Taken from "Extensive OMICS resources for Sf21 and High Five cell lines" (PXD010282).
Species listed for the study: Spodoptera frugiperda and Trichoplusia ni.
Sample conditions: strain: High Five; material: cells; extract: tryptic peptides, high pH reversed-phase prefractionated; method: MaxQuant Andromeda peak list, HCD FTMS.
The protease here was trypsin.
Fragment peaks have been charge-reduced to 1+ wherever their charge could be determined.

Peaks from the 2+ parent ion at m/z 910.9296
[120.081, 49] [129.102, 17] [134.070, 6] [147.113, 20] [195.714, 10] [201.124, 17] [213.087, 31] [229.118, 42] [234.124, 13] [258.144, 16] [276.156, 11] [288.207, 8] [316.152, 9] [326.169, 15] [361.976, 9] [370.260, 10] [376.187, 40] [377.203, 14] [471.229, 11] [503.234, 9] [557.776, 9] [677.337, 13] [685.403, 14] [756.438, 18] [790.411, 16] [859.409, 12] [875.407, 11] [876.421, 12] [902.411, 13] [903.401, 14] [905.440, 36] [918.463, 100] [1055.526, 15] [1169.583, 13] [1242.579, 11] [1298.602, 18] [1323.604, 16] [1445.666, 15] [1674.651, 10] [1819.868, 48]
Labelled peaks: 120.081 imm F | 129.102 y1-H2O | 147.113 y1 | 201.124 a2 | 229.118 b2 | 258.144 y2-H2O | 276.156 y2 | 376.187 b3 | 377.203 y3 | 471.229 internal PIEM | 875.407 a7 | 902.411 precursor-NH3++ | 903.401 b7 | 918.463 y8 | 1055.526 y9 | 1242.579 b10 | 1298.602 y11 | 1445.666 y12
Leading candidate: DLFFENHPIEMATEK
Estimated confidence: firm
Other candidates: none
Modifications: none
Monoisotopic mass: 1819.8451 Da
Precursor mass error: -0.2 ppm
Cleavages seen: 9 of 14
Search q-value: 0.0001
Measured neutral mass: 1819.845 Da